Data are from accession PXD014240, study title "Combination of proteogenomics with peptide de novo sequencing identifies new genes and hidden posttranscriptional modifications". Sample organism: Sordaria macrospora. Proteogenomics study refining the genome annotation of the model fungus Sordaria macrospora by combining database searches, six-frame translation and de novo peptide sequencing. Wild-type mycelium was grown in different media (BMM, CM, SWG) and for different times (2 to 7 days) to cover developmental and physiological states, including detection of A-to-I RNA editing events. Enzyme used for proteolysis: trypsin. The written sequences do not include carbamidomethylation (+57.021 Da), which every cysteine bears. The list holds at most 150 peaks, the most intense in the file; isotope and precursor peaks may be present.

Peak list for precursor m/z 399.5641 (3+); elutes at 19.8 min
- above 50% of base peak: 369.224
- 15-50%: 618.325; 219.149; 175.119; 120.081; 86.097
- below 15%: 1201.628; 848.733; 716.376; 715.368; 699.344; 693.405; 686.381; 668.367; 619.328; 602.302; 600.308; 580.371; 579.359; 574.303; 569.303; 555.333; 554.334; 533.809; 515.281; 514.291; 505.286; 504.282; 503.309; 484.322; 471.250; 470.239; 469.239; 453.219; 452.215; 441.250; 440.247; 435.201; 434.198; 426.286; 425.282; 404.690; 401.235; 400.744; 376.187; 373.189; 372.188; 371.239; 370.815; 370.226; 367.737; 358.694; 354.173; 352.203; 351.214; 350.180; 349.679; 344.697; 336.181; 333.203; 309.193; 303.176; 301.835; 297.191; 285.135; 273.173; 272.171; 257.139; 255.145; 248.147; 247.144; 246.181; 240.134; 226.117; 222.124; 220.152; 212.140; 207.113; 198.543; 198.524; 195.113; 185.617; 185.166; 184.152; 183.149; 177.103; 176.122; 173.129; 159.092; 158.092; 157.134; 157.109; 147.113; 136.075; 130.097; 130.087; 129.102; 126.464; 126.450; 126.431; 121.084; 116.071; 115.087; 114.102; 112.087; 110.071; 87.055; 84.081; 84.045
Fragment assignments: 175.119: y1 +R | 272.171: y2 +P | 369.224: y3 +P | 579.359: y5 +PI | 693.405: y6 +N | 247.144: b2 +FV | 376.187: b3 +E | 504.282: b4 +K | 618.325: b5 +N | 157.109: y1-H2O | 158.092: y1-NH3 | 255.145: y2-NH3 | 351.214: y3-H2O | 600.308: b5-H2O | 349.679: b6-NH3 2+ | 219.149: a2 | 195.113: internal PP | 372.188: internal EKN | 469.239: internal EKNP | 84.045: imm E-H2O | 84.081: imm K-NH3 | 86.097: imm L/I | 87.055: imm N | 112.087: imm R-NH3 | 120.081: imm F | 121.084: imm F isotope | 176.122: y1 isotope | 220.152: a2 isotope | 248.147: b2 isotope | 273.173: y2 isotope | 370.226: y3 isotope | 373.189: internal EKN isotope | 470.239: internal EKNP isotope | 505.286: b4 isotope | 619.328: b5 isotope
Sequences that fit:
* FVEKNPIPPR - near certain
Modified residues: none | Mass error: -0.7 ppm | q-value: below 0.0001 | Protein: Oxysterol-binding protein (SMACR_02977, A0A8S8ZZK9) | Protein positions: 422-431 | Stretches of unproven order: F1-V2, P6-I7